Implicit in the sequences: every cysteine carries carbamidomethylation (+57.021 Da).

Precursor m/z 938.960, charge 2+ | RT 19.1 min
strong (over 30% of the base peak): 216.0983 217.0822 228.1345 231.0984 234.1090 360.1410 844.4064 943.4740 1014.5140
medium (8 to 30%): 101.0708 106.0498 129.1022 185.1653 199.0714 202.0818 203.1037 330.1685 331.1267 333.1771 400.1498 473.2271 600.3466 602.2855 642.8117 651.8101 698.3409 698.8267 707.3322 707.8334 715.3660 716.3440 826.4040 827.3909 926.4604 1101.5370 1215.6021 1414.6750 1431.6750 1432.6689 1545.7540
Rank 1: TEELNKEVASNSELVQS (confidence 0.99)
Mods: none
Explained intensity: 87%
Bonds covered: 14 of 16
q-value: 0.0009
Taxon: Homo sapiens
Peptide ends: one end was not made by the enzyme
Residues whose order the peaks leave open: T1-E2, N5-K6
Peaks accounted for:
mz,ion
106.05,y1 +S
234.11,y2 +Q
333.18,y3 +V
231.10,b2 +TE
360.14,b3 +E
473.23,b4 +L
715.37,b6 +NK
844.41,b7 +E
943.47,b8 +V
1014.51,b9 +A
1101.54,b10 +S
1215.60,b11 +N
651.81,b12++ +S
1431.68,b13 +E
716.34,b13++
216.10,y2-H2O
217.08,y2-NH3
698.34,b6-NH3
826.40,b7-H2O
827.39,b7-NH3
926.46,b8-NH3
642.81,b12-H2O++
707.33,b13-H2O++
707.83,b13-NH3++
203.10,a2
202.08,SN internal
228.13,LN internal
330.17,SEL internal
331.13,NSE internal
101.07,imm(Q)
1432.67,b13 isotope

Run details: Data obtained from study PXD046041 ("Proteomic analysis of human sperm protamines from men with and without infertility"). The sample was prepared from Homo sapiens. Recorded for this sample: material: sperm; extract: acid-extracted protamines, gel bands of protamine 1 and 2. Enzyme used for proteolysis: trypsin. Mass spectrometer used: Orbitrap Fusion Lumos.